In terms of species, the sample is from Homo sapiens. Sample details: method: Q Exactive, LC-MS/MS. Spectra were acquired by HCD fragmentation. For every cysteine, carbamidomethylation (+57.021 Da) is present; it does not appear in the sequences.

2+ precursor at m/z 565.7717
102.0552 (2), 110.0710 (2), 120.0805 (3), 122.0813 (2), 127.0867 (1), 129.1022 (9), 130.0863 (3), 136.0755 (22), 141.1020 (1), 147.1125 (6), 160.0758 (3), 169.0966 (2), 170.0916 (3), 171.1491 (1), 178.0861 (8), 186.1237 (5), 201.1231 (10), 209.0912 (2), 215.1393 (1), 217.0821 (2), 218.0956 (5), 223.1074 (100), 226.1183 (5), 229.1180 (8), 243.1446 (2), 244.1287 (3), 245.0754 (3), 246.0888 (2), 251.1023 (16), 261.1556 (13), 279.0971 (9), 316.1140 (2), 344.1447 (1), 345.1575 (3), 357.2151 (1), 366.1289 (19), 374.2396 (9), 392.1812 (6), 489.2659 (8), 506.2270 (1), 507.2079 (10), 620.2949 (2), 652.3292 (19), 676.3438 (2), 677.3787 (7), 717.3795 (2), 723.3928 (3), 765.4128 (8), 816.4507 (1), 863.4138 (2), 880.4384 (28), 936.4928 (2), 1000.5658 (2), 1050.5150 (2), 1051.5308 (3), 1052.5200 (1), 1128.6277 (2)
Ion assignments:
- y1, 147.11
- y2, 261.16
- y3, 374.24
- y4, 489.27
- y5, 652.33
- y6, 765.41
- y7, 880.44
- b2, 251.10
- b3, 366.13
- y1-H2O, 129.10
- y1-NH3, 130.09
- y2-H2O, 243.14
- y2-NH3, 244.13
- y3-NH3, 357.22
- y7-NH3, 863.41
- a2, 223.11
- internal DI-CO, 201.12
- internal DI, 229.12
- internal YD, 279.10
- internal YDI, 392.18
- internal YDLN, 506.23
- internal DIYD, 507.21
- imm Y, 136.08
Candidate peptides: {"SYDIYDLNK": "confident"}
Mods: none; Mass error: -0.3 ppm; Explained intensity: 78%; Protein: Dipeptidyl peptidase 4 (DPP4, P27487); Protein positions: 131-139; Neutral mass: 1129.529 Da